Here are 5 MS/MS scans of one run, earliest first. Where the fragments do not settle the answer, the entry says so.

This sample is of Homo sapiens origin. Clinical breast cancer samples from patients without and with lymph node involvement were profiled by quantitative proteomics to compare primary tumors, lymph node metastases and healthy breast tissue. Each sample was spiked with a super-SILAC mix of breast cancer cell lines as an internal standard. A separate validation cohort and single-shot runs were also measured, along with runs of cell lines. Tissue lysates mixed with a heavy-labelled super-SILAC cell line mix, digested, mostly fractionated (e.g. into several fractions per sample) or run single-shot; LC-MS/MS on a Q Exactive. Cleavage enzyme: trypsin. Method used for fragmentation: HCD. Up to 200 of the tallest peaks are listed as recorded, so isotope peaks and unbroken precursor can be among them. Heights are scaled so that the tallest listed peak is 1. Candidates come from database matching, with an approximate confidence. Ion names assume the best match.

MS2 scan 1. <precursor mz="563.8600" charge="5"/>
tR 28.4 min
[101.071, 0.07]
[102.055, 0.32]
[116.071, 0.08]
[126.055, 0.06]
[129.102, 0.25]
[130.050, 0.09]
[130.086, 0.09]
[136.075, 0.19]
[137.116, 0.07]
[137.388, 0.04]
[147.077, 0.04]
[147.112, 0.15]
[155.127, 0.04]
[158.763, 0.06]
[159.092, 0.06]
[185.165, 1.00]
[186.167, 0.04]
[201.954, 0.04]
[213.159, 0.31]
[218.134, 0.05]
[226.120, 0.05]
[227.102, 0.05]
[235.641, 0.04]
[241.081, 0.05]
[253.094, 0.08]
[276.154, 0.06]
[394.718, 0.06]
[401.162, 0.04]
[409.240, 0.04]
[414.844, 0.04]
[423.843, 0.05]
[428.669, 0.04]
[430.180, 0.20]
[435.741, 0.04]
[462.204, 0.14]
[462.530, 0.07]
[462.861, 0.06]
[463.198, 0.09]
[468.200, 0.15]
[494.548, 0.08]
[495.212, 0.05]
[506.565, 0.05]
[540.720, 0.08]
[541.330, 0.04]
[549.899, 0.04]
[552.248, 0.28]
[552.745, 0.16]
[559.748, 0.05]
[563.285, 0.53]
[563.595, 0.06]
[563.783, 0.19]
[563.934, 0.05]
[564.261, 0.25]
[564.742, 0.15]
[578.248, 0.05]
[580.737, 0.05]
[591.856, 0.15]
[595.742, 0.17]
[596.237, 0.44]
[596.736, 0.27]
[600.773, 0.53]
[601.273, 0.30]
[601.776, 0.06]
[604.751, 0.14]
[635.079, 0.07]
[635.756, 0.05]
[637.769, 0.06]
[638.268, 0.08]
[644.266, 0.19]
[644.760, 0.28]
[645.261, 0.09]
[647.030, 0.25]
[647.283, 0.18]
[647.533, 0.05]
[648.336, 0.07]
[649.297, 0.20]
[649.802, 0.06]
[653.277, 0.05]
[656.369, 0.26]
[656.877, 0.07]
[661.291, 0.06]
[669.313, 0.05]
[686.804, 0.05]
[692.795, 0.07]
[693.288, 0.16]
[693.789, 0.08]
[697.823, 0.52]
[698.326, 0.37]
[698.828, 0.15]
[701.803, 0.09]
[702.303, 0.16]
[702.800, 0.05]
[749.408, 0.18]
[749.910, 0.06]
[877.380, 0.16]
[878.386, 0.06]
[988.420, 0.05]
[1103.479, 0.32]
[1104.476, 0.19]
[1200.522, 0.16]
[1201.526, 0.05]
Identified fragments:
E immonium: 102.06
y1-H2O+: 129.10
y1-NH3+: 130.09
y1+: 147.11
W immonium: 159.09
a2+: 185.17
a2+ isotope: 186.17
b2+: 213.16
y2+: 276.15
y8-NH3++: 495.21
y9++: 552.25
y9++ isotope: 552.75
y10++: 600.77
y10++ isotope: 601.27
y10++ 2nd isotope: 601.78
y11++: 649.30
y11++ isotope: 649.80
y12++: 697.82
y12++ isotope: 698.33
y12++ 2nd isotope: 698.83
b11-H2O++: 702.30
b11-H2O++ isotope: 702.80
y7+: 877.38
y7+ isotope: 878.39
y8-H2O+: 988.42
y9+: 1103.48
y9+ isotope: 1104.48
y10+: 1200.52
y10+ isotope: 1201.53
Peptide: VIQ[+0.9840]WC[+57.0215]THHKDDPPPPEDDENKEK
ID confidence: tentative, 50%
Competing matches: VIQWC[+57.0215]THHKDDPPPPEDDENKEK picked at isotope +1, tentative, 40%
Either deamidation, or the instrument picked a heavier isotope.
Protein: S-phase kinase-associated protein 1 (SKP1, P63208)
Neutral mass: 2814.264 Da

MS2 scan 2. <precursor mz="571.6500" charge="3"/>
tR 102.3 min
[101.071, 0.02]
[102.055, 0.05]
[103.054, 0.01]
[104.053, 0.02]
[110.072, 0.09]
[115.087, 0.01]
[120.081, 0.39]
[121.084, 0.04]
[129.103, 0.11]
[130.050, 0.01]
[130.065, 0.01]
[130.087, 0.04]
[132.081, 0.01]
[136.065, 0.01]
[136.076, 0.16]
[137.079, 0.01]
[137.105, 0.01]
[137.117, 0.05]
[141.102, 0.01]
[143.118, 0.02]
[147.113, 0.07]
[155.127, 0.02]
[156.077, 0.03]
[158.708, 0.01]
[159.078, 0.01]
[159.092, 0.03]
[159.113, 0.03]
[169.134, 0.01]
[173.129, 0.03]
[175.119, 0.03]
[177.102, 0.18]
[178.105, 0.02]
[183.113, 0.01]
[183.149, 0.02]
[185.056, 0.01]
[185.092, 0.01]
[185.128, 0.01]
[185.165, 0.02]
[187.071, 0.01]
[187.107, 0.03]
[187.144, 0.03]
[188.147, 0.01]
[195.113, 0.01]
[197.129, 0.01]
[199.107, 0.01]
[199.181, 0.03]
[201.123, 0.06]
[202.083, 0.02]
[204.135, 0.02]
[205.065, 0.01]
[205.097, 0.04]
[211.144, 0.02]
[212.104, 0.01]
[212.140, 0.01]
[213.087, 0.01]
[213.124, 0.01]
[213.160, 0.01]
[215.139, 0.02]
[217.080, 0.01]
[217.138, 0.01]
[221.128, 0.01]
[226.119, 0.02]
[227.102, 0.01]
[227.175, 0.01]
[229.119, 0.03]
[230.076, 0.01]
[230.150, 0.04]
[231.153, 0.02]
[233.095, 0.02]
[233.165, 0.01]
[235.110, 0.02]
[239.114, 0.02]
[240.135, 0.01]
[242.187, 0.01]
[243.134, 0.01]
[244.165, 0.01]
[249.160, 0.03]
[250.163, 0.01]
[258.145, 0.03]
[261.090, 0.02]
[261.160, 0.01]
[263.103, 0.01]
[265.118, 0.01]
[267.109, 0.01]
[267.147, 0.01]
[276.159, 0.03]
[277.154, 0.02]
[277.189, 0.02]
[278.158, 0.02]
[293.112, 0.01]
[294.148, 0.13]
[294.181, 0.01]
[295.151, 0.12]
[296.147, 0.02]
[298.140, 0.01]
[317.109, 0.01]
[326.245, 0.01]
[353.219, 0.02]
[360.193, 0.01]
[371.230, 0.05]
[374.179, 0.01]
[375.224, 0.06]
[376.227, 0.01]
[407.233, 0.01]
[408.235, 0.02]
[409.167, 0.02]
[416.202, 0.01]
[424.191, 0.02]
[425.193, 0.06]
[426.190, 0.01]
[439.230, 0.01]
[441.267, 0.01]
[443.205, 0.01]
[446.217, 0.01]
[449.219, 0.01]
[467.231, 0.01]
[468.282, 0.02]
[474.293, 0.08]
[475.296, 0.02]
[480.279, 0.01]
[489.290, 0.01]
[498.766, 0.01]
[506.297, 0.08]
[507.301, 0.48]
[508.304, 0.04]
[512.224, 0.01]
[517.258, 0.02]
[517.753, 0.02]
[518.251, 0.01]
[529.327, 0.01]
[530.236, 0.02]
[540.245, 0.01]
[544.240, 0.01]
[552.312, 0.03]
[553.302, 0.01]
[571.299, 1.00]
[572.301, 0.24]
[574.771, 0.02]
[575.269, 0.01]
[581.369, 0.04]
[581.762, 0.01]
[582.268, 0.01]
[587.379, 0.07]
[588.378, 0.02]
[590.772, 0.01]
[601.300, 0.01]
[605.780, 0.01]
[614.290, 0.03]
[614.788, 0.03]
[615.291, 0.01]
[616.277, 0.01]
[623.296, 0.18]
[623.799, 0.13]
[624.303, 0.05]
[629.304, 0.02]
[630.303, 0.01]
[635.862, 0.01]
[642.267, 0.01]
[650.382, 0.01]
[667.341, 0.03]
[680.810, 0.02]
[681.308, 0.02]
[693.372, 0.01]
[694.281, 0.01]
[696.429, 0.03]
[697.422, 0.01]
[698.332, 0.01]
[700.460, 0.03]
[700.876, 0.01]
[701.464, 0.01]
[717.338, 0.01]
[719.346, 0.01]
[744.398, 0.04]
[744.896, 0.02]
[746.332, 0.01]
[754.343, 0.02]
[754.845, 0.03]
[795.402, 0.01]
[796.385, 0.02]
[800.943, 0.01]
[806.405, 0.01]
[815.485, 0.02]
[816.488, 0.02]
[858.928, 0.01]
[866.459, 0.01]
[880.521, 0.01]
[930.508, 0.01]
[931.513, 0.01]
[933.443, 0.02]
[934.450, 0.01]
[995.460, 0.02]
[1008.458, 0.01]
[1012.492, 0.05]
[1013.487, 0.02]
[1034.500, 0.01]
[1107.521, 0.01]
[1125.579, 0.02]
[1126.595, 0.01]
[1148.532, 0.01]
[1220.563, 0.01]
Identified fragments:
E immonium: 102.06
y1-H2O+: 129.10
y1-NH3+: 130.09
y1+: 147.11
b2+: 242.19
y2-H2O+: 258.15
y2+: 276.16
b3-H2O+: 353.22
b3+: 371.23
y3+: 375.22
y3+ isotope: 376.23
b4+: 468.28
y4+: 474.29
y4+ isotope: 475.30
b5+: 581.37
y5+: 587.38
y5+ isotope: 588.38
b6-H2O+: 650.38
y6+: 700.46
y6+ isotope: 701.46
y7+: 815.49
y7+ isotope: 816.49
y8+: 930.51
y8+ isotope: 931.51
b9-H2O+: 995.46
Peptide: KLEPISN[+0.9840]DDLLVVEK
ID confidence: tentative, 50%
Competing matches: KLEPISNDDLLVVEK picked at isotope +1, speculative, 35%
Either deamidation, or the instrument picked a heavier isotope.
Protein: Myoferlin (MYOF, Q9NZM1)
Neutral mass: 1711.928 Da

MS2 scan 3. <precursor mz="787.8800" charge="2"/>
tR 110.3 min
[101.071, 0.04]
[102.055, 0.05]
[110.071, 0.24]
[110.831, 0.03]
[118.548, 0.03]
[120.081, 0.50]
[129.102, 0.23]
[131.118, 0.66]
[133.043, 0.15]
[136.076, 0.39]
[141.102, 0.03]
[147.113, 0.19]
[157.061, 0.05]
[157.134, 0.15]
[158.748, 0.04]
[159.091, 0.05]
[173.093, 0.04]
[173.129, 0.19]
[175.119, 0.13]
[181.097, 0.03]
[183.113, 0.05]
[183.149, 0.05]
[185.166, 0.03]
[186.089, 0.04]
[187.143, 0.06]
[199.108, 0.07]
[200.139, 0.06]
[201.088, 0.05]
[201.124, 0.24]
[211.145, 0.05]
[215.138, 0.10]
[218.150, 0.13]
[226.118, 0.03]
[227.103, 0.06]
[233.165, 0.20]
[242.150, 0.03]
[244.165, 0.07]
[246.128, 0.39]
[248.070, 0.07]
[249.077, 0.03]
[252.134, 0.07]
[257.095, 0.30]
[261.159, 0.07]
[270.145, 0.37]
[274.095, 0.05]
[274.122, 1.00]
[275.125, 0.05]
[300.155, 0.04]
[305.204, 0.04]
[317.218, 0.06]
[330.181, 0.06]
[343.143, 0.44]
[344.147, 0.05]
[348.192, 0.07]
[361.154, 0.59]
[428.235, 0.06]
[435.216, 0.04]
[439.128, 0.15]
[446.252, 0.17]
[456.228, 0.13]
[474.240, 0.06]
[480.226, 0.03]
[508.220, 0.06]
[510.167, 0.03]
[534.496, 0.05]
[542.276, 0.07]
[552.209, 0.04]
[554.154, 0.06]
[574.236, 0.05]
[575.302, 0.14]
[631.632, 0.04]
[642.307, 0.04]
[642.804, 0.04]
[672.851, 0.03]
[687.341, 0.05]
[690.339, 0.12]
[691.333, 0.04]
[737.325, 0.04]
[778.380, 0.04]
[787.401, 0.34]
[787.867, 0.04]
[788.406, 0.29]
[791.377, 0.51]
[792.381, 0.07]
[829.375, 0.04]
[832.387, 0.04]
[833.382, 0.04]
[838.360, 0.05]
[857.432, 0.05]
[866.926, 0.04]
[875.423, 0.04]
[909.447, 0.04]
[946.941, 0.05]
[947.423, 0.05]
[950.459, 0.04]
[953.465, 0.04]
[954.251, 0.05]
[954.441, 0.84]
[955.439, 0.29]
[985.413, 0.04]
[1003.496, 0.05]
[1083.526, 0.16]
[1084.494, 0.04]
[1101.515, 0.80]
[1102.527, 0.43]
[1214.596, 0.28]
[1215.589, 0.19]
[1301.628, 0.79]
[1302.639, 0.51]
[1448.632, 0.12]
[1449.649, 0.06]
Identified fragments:
E immonium: 102.06
F immonium: 120.08
y1-H2O+: 129.10
C(cam) immonium: 133.04
Y immonium: 136.08
y1+: 147.11
y2-H2O+: 200.14
y2-NH3+: 201.12
y2+: 218.15
internal-LF-CO: 233.17
a2+: 246.13
internal-C[+57.0215]S: 248.07
internal-LF: 261.16
b2+: 274.12
b2+ isotope: 275.13
internal-EVA: 300.16
y3+: 317.22
internal-SLF-H2O: 330.18
b3-H2O+: 343.14
b3-H2O+ isotope: 344.15
internal-SLF: 348.19
b3+: 361.15
b4-H2O+: 456.23
b4+: 474.24
internal-C[+57.0215]SLF: 508.22
y5+: 575.30
y11-H2O++: 642.31
y11-H2O++ isotope: 642.80
y7+: 791.38
y7+ isotope: 792.38
y8+: 954.44
y8+ isotope: 955.44
y9-NH3+: 1084.49
y9+: 1101.52
y9+ isotope: 1102.53
y10+: 1214.60
y10+ isotope: 1215.59
y11+: 1301.63
y11+ isotope: 1302.64
Peptide: LC[+57.0215]SLFYTN[+0.9840]EEVAK
ID confidence: good, 90%
Protein: Matrin-3 (MATR3, P43243)
Neutral mass: 1573.745 Da

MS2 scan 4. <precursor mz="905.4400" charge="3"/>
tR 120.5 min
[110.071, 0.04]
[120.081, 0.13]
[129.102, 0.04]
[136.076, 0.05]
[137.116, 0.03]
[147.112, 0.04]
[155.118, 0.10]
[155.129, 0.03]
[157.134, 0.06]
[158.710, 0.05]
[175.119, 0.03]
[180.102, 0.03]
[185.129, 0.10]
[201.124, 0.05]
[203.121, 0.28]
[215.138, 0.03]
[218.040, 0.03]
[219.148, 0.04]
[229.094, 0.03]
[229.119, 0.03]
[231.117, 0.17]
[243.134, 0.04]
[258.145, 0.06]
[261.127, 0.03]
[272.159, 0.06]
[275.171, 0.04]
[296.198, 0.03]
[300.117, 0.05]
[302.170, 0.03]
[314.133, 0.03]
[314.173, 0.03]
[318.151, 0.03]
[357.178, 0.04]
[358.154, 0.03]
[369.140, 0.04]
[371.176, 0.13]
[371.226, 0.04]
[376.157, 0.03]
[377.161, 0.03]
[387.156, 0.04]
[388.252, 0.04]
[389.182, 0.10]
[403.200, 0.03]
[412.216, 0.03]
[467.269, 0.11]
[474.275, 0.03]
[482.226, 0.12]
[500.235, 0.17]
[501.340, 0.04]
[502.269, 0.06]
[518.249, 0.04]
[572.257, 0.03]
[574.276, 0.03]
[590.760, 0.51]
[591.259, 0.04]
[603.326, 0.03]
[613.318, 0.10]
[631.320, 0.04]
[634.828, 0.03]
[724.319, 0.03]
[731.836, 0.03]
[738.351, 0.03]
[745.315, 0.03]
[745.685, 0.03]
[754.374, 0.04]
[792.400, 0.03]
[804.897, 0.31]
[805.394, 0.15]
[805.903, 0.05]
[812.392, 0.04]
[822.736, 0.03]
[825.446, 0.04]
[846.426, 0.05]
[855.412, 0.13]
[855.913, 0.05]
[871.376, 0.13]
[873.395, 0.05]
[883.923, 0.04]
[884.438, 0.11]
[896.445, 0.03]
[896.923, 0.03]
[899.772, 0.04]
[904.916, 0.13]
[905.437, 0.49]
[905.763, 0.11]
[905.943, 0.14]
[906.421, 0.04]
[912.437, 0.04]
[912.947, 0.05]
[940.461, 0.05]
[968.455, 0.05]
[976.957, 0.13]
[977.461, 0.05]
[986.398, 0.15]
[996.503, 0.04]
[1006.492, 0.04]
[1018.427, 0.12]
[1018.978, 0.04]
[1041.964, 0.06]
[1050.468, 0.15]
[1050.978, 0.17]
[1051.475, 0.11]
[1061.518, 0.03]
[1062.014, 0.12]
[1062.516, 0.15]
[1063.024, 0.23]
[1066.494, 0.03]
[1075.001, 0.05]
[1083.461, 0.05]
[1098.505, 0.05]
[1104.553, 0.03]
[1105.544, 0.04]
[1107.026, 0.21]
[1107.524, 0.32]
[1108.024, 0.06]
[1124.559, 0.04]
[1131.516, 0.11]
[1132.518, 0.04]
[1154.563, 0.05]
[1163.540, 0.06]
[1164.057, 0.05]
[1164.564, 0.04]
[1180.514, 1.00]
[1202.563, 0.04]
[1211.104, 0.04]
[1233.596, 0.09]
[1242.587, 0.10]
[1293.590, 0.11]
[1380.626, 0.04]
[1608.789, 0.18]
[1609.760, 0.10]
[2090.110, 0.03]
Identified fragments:
H immonium: 110.07
y1-H2O+: 129.10
y1+: 147.11
a2+: 203.12
b2+: 231.12
y2-NH3+: 258.15
internal-SAI: 272.16
y2+: 275.17
b3+: 318.15
b4-H2O+: 371.18
y3-NH3+: 371.23
y3+: 388.25
b4+: 389.18
internal-MSAI: 403.20
a5+: 474.28
y4+: 501.34
b5+: 502.27
y14++: 804.90
y14++ isotope: 805.39
y14++ 2nd isotope: 805.90
y15-H2O++: 846.43
y15++: 855.41
y15++ isotope: 855.91
prec-NH3+++: 899.77
prec+++: 905.44
prec+++ isotope: 905.76
y16++: 912.44
y17-NH3++: 968.46
y17++: 976.96
y17++ isotope: 977.46
y18-NH3++: 1041.96
y18++: 1050.47
y18++ isotope: 1050.98
y18++ 2nd isotope: 1051.48
y19-NH3++: 1098.51
y19++: 1107.03
y19++ isotope: 1107.52
y19++ 2nd isotope: 1108.02
y20-H2O++: 1154.56
y20++: 1163.54
y22-H2O++: 1233.60
y22++: 1242.59
y14+: 1608.79
Peptide: VMSAILM[+15.9949]ENTPGSENHEDIELLQK
ID confidence: firm, 99%
Protein: TOM1-like protein 1 (TOM1L1, O75674)
Neutral mass: 2713.298 Da

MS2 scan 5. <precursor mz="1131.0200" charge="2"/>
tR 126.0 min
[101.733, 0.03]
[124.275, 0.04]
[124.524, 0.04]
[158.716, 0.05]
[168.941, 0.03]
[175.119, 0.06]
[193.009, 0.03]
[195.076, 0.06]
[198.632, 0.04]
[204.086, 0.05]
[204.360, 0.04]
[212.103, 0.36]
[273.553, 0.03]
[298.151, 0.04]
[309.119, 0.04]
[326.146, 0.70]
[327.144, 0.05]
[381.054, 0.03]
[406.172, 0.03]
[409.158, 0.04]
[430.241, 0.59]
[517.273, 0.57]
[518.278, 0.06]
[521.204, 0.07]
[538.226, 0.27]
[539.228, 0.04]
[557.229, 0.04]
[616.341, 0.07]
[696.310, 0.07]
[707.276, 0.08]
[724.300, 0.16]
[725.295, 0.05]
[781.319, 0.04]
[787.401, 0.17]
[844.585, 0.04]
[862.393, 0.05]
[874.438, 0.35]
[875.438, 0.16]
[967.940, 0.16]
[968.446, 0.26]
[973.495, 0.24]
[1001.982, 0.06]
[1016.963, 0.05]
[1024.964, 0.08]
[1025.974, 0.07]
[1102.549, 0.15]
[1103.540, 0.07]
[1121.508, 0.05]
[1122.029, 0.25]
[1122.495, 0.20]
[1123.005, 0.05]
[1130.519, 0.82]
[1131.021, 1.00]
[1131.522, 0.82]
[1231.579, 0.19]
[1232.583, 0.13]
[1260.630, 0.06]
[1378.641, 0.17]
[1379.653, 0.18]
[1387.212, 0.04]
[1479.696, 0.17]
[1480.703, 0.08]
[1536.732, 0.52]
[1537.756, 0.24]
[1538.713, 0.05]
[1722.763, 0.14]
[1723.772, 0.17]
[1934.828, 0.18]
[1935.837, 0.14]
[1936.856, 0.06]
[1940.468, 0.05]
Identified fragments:
y1+: 175.12
b2-NH3+: 195.08
b2+: 212.10
a3+: 298.15
b3-NH3+: 309.12
b3+: 326.15
b4-NH3+: 406.17
y4+: 430.24
y5+: 517.27
y5+ isotope: 518.28
b5-NH3+: 521.20
b5+: 538.23
b5+ isotope: 539.23
y6+: 616.34
a6+: 696.31
b6-NH3+: 707.28
b6+: 724.30
b7+: 781.32
y8+: 787.40
y9+: 874.44
y9+ isotope: 875.44
y18++: 967.94
y18++ isotope: 968.45
y10+: 973.50
y19++: 1024.96
y11+: 1102.55
prec-H2O++: 1121.51
prec++: 1130.52
prec++ isotope: 1131.02
prec++ 2nd isotope: 1131.52
y12+: 1231.58
y12+ isotope: 1232.58
y13+: 1378.64
y13+ isotope: 1379.65
y14+: 1479.70
y14+ isotope: 1480.70
y15+: 1536.73
Peptide: PNNPDWGTFEEVSGNVSPGTR picked at isotope +1
ID confidence: good, 90%
Protein: Fibrinogen alpha chain (FGA, P02671)
Neutral mass: 2260.025 Da (M+1 peak)